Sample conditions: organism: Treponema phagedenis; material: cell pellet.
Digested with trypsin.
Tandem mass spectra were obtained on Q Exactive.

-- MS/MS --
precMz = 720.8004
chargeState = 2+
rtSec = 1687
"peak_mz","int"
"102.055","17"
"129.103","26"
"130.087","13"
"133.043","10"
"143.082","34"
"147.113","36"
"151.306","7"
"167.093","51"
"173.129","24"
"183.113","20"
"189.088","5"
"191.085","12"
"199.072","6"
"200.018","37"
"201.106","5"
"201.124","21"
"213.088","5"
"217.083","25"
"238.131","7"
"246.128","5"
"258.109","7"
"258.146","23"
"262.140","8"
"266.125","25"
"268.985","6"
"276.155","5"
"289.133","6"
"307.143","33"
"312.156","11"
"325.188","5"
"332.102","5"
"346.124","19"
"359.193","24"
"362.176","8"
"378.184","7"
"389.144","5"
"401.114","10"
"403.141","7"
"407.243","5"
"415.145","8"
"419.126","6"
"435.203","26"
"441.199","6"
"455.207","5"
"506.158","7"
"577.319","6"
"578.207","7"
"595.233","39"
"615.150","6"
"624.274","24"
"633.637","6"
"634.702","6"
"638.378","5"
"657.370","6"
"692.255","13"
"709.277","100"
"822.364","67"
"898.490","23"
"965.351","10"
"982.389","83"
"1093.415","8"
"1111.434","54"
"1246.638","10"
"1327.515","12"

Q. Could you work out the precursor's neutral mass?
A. The m/z less the proton mass (1.00728), all multiplied by 2, is 1439.586 Da.

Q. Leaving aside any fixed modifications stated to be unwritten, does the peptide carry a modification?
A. Yes. To report: carbamidomethylation on C5, carbamidomethylation on C8 and carbamidomethylation on C11.

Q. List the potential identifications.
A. ISEEC[Carbamidomethyl]INC[Carbamidomethyl]GAC[Carbamidomethyl]K (confidence 99%)

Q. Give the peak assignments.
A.
102.055: immonium E
129.103: y1-H2O
130.087: y1-NH3
133.043: immonium C(cam)
147.113: y1
173.129: a2
183.113: b2-H2O
189.088: int(SE-CO)
199.072: int(SE-H2O)
201.124: b2
217.083: int(SE)
289.133: y2-H2O
307.143: y2
312.156: b3-H2O
332.102: int(NC[Carbamidomethyl]G)
346.124: int(SEE)
378.184: y3
401.114: int(EEC[Carbamidomethyl]-H2O)
403.141: int(NC[Carbamidomethyl]GA)
419.126: int(EEC[Carbamidomethyl])
435.203: y4
441.199: b4-H2O
506.158: int(SEEC[Carbamidomethyl])
578.207: y5-NH3
595.233: y5
692.255: y6-NH3
709.277: y6
822.364: y7
982.389: y8
1093.415: y9-H2O
1111.434: y9
1327.515: y11

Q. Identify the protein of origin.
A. 4Fe-4S dicluster domain-containing protein (FUT82_07615, A0A0B7GVS3, Treponema phagedenis), residues 5 to 16.